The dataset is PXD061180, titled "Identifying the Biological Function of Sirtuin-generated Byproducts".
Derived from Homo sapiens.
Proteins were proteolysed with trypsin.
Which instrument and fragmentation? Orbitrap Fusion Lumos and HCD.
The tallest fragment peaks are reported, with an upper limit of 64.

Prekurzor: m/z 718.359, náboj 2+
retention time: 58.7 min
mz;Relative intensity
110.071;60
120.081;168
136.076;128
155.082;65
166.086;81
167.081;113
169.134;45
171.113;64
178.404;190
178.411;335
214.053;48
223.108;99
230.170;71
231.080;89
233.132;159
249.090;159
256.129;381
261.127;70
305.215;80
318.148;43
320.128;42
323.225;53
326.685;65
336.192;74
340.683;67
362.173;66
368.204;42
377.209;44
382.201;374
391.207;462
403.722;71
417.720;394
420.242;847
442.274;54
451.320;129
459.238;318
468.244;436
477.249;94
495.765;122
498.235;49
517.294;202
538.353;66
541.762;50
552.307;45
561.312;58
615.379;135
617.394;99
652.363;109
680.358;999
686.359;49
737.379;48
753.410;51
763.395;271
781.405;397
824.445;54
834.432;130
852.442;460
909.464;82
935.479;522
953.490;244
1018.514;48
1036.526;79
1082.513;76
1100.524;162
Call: [TMTpro]-DPYTATM[Oxidation]IGF
Reliability: very strong, 99%
PTMs: a TMTpro tag on the N-terminus and oxidation on M7 | Bonds covered: 9 of 9 | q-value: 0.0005 | Organism: Homo sapiens | Neutral mass: 1434.703 Da | Cleavage: one end was not made by the enzyme | Order not fixed by the main ion series: none
Assignments: b3+ 680.358 | b1+ 420.242 | b6-H2O+ 935.479 | b5+ 852.442 | b4+ 781.405 | b4-H2O+ 763.395 | b6+ 953.490 | b2+ 517.294 | imm F 120.081 | b7+ 1100.524 | internal M[Oxidation]I-CO 233.132 | internal TM[Oxidation] 249.090 | b5-H2O+ 834.432 | imm Y 136.076 | a3+ 652.363 | y2+ 223.108 | internal TM[Oxidation]-H2O 231.080 | y1+ 166.086 | intact tag 305.215 | b7-CH4SO+ 1036.526 | b7-H2O+ 1082.513 | y3+ 336.192 | internal M[Oxidation]I 261.127 | internal PYT 362.173 | internal IG 171.113 | a5+ 824.445 | a4+ 753.410 | p-CH4SO++ 686.359 | internal M[Oxidation]IG 318.148 | internal ATM[Oxidation] 320.128